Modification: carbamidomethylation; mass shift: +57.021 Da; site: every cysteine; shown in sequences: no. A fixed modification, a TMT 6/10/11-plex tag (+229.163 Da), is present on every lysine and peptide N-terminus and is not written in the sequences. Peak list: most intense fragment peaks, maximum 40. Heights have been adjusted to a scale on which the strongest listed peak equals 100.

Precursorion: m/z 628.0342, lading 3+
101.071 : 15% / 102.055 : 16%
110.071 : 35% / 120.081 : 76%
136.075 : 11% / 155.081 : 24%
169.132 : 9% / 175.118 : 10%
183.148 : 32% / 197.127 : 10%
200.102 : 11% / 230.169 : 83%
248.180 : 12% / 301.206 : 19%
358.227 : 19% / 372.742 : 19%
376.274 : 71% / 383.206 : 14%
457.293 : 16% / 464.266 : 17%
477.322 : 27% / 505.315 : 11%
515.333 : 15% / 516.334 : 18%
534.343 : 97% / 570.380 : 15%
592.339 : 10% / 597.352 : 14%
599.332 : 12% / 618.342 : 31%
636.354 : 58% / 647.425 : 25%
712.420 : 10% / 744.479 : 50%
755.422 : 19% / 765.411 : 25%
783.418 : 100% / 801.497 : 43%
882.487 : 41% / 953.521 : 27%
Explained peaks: 376.274 = y(1); 477.322 = y(2); 534.343 = y(3); 647.425 = y(4); 744.479 = y(5); 372.742 = y(5)^2; 801.497 = y(6); 301.206 = b(1); 464.266 = b(2); 636.354 = b(4); 783.418 = b(5); 882.487 = b(6); 953.521 = b(7); 516.334 = y(3)-18; 618.342 = b(4)-18; 765.411 = b(5)-18; 755.422 = a(5); 155.081 = int. GP; 200.102 = int. AQ; 101.071 = immonium Q; 120.081 = immonium F; 136.075 = immonium Y; 230.169 = cleaved tag
Interpretation: AYATFVAQGPLGTK 99%
Modified residues: only the fixed ones | Calculated mass: 1881.0766 Da | Cleavages seen: 12 of 13 | Protein: Acyl-coenzyme A thioesterase 11 (ACOT11, A0A8V1A396) | Location: 214-227 | Taxon: Gallus gallus | Neutral mass: 1881.081 Da

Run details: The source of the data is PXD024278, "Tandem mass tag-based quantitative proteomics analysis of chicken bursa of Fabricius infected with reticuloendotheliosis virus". Taxon: Gallus gallus. Recorded for this sample: strain: specific-pathogen-free chicken; material: bursa of Fabricius; fraction: 5. The peptides come from proteins digested with trypsin. The instrument was Q Exactive Plus, and the fragmentation method was HCD.